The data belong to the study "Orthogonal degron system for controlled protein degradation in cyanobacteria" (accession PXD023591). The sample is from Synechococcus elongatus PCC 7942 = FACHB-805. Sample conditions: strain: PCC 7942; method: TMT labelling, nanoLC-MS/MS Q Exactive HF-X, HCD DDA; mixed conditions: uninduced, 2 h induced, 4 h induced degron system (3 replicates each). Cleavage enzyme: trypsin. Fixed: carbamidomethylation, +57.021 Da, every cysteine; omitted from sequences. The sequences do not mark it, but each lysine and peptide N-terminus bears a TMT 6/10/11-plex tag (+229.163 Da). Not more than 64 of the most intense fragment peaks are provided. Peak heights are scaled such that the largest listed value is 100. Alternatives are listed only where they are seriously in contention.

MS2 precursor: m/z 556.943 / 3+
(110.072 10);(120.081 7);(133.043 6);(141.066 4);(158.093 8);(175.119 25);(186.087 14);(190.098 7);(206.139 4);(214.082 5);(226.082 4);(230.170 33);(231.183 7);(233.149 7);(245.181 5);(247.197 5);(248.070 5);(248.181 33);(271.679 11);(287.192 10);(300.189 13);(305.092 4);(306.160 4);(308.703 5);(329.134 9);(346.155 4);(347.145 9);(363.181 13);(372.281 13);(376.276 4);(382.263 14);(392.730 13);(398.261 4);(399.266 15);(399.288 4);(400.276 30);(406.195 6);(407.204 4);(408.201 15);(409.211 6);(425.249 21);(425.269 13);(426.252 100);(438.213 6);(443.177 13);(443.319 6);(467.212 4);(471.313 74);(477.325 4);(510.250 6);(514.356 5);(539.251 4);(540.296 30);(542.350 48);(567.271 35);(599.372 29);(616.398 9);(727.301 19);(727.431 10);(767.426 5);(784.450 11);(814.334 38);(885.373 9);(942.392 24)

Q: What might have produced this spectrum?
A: GIAAGQGASCGFGMR 0.99

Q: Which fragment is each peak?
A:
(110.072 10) unassigned;(120.081 7) F immonium;(133.043 6) C(cam) immonium;(141.066 4) unassigned;(158.093 8) y1-NH3;(175.119 25) y1;(186.087 14) internal GQ;(190.098 7) unassigned;(206.139 4) unassigned;(214.082 5) unassigned;(226.082 4) unassigned;(230.170 33) cleaved tag;(231.183 7) unassigned;(233.149 7) unassigned;(245.181 5) unassigned;(247.197 5) unassigned;(248.070 5) internal SC;(248.181 33) unassigned;(271.679 11) unassigned;(287.192 10) b1;(300.189 13) unassigned;(305.092 4) internal SCG;(306.160 4) y2;(308.703 5) unassigned;(329.134 9) unassigned;(346.155 4) y3-NH3;(347.145 9) unassigned;(363.181 13) y3;(372.281 13) a2;(376.276 4) unassigned;(382.263 14) b2-H2O;(392.730 13) unassigned;(398.261 4) unassigned;(399.266 15) unassigned;(399.288 4) unassigned;(400.276 30) b2;(406.195 6) unassigned;(407.204 4) unassigned;(408.201 15) unassigned;(409.211 6) unassigned;(425.249 21) unassigned;(425.269 13) unassigned;(426.252 100) unassigned;(438.213 6) unassigned;(443.177 13) unassigned;(443.319 6) a3;(467.212 4) unassigned;(471.313 74) b3;(477.325 4) unassigned;(510.250 6) y4;(514.356 5) a4;(539.251 4) unassigned;(540.296 30) unassigned;(542.350 48) b4;(567.271 35) y5;(599.372 29) b5;(616.398 9) unassigned;(727.301 19) y6;(727.431 10) b6;(767.426 5) b7-NH3;(784.450 11) b7;(814.334 38) y7;(885.373 9) y8;(942.392 24) y9

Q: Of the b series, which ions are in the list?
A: b1, b2, b3, b4, b5, b6 and b7.

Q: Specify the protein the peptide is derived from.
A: Large ribosomal subunit protein uL15 (rplO, P31160), residues 22 to 36.

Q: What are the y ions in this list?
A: y1, y2, y3, y4, y5, y6, y7, y8 and y9.